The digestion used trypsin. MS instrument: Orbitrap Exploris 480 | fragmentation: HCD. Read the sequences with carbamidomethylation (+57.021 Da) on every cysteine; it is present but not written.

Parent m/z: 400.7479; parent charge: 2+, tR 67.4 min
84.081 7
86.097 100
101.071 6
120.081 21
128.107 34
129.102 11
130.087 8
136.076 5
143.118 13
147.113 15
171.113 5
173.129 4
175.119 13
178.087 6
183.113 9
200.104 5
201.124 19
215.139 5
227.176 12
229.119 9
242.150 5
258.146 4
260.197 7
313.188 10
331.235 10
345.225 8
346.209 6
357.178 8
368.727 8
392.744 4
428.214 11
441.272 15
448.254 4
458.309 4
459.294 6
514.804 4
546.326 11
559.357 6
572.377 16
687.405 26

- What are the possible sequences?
  1) LDLQALK (confident, 98%)

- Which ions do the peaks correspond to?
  [(86.097, "immonium L/I"), (687.405, "y6+"), (201.124, "a2+"), (572.377, "y5+"), (147.113, "y1+"), (129.102, "y1-H2O+"), (428.214, "int. DLQA"), (331.235, "y3+"), (313.188, "int. LQA"), (229.119, "b2+"), (357.178, "int. DLQ"), (130.087, "y1-NH3+"), (84.081, "immonium K-NH3"), (260.197, "y2+"), (459.294, "y4+"), (101.071, "immonium Q"), (242.150, "int. LQ"), (200.104, "int. QA")]

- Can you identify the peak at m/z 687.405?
  The ion y6+ accounts for m/z 687.405: the last 6 residues (DLQALK), charge 1+.

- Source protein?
  5-oxoprolinase (A0A8R2GCF5), residues 178 to 184.

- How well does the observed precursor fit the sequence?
  Using the theoretical m/z of 400.7475, one obtains an error of +1.1 ppm.

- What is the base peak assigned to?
  It is immonium L/I at m/z 86.097: the immonium ion of leucine or isoleucine.